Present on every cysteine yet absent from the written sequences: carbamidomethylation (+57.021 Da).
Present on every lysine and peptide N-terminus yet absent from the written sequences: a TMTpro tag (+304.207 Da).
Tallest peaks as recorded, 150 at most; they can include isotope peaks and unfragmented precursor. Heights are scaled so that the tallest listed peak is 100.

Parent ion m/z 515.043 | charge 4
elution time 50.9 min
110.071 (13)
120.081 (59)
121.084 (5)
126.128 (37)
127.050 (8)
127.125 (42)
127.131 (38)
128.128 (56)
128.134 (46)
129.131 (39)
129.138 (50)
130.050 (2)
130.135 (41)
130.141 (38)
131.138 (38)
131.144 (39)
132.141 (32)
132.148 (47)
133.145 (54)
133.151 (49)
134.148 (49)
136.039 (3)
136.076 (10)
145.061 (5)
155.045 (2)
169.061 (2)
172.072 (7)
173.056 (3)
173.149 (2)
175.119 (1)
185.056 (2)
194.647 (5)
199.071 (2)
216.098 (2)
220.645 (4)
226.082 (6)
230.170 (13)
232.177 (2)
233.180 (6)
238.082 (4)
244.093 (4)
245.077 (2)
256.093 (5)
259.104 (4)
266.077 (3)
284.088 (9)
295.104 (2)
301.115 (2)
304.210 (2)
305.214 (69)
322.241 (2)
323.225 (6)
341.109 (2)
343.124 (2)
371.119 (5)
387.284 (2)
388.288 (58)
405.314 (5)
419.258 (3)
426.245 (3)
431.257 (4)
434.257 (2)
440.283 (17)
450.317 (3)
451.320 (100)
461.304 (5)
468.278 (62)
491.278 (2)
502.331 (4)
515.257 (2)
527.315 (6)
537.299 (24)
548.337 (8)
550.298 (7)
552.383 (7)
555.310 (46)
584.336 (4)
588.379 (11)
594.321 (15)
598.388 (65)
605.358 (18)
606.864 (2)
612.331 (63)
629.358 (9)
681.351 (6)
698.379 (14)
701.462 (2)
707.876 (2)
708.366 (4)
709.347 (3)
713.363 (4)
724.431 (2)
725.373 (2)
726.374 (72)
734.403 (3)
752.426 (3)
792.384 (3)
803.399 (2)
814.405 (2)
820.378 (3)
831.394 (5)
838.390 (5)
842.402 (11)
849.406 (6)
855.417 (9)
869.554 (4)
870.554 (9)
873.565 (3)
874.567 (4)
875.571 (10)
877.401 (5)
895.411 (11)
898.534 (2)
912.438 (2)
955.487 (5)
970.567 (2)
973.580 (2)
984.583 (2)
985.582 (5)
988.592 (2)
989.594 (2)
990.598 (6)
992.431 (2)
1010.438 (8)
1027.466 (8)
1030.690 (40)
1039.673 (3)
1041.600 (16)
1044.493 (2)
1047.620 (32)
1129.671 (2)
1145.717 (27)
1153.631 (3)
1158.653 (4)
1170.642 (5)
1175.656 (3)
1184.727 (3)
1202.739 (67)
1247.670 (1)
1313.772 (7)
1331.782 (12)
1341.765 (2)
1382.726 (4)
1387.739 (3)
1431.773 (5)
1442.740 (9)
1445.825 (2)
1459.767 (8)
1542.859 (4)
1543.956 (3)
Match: YSGNEGDKFK
Confidence: very high
Close rivals: -
Modified residues: only the fixed ones; Elemental formula: C74[13C]21H148N16[15N]6O27; Calculated monoisotopic mass: 2056.1411 Da; Bond coverage: 9 of 9; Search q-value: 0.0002; Protein match: Protein S100-A4 (S100a4, P05942); Protein's organism: Rattus norvegicus
Identified fragments: y1 at 451.320 | b4 at 726.374 | cleaved tag at 305.214 | y5 at 1202.739 | y2 at 598.388 | b3 at 612.331 | b1 at 468.278 | immonium F at 120.081 | reporter at 128.128 | reporter at 133.145 | reporter at 129.138 | reporter at 133.151 | reporter at 134.148 | reporter at 132.148 | reporter at 128.134 | b2 at 555.310 | reporter at 127.125 | reporter at 130.135 | y3 at 1030.690 | reporter at 131.144 | reporter at 129.131 | reporter at 131.138 | reporter at 130.141 | reporter at 127.131 | reporter at 126.128 | reporter at 132.141 | y4 at 1145.717 | b2-H2O at 537.299 | GDK internal at 605.358 | a1 at 440.283 | b3-H2O at 594.321 | a4 at 698.379 | y6 at 1331.782 | b6-NH3 at 895.411 | immonium Y at 136.076 | b5 at 855.417 | b8-NH3 at 1442.740 | b8 at 1459.767 | SG-H2O internal at 127.050 | b7 at 1027.466 | b7-NH3 at 1010.438 | DK internal at 548.337 | y6-H2O at 1313.772 | GN internal at 172.072 | a2 at 527.315 | NE-H2O internal at 226.082 | a8 at 1431.773 | SG internal at 145.061 | b5-NH3 at 838.390 | immonium F 13C at 121.084 | NE internal at 244.093 | b4-H2O at 708.366 | a3 at 584.336 | SGN internal at 259.104 | b4-NH3 at 709.347 | y5-H2O at 1184.727 | GDKF internal at 752.426 | EGDK internal at 734.403 | GD internal at 173.056 | NE-CO internal at 216.098 | b6 at 912.438 | GNE internal at 301.115 | y7 at 1445.825

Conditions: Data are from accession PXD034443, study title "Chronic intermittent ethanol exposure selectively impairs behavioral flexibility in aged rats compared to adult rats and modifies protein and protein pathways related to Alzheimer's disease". organism=Rattus norvegicus. Sample details: material: hippocampus; time: young adult (8 weeks old at start); tmt mix: ethanol gavage and water gavage rats; fraction: 6. For digestion, trypsin was used. Data acquired on Q Exactive HF.